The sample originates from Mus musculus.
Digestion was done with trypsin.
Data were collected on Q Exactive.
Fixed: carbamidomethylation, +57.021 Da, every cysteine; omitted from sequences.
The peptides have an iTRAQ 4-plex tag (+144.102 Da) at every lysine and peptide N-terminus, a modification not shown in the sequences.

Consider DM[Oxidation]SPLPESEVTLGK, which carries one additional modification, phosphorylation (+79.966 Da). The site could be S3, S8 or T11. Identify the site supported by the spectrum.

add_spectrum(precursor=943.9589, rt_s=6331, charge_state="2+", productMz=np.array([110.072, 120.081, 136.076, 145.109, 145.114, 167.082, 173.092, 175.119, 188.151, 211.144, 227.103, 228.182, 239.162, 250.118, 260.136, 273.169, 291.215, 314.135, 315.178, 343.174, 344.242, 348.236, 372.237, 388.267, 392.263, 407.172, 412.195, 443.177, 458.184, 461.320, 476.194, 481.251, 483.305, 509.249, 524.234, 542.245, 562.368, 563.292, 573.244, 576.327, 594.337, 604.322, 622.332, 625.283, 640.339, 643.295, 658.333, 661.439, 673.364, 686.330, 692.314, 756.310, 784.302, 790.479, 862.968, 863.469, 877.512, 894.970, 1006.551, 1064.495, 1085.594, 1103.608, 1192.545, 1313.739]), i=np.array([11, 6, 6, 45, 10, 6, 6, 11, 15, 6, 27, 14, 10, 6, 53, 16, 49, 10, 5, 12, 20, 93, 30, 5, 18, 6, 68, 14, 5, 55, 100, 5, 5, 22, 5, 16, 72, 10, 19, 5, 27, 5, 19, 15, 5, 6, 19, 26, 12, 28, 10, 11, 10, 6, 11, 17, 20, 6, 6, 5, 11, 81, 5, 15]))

Site assignment: S3 (DM[Oxidation]S[Phospho]PLPESEVTLGK). Ion evidence (y7 at 877.512, y9 at 1103.608 and y11 at 1313.739) fits S3, not S8. What is seen for y4 at 562.368, y5 at 661.439 and y9 at 1103.608 fits S3 and does not fit T11.

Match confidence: near certain
Peak labels:
ion	m/z
whole tag	145.109
PL internal	211.144
PE internal	227.103
b1	260.136
y1	291.215
PES internal	314.135
b2-CH4SO	343.174
y2	348.236
b2	407.172
PESE internal	443.177
y3	461.320
b3-H3PO4	476.194
PESEV internal	542.245
y4	562.368
b4-H3PO4	573.244
PESEVT internal	643.295
y5	661.439
b5-H3PO4	686.330
a5	756.310
b5	784.302
y6	790.479
y7	877.512
p-H3PO4^2+	894.970
y8	1006.551
y9-H2O	1085.594
y9	1103.608
y11	1313.739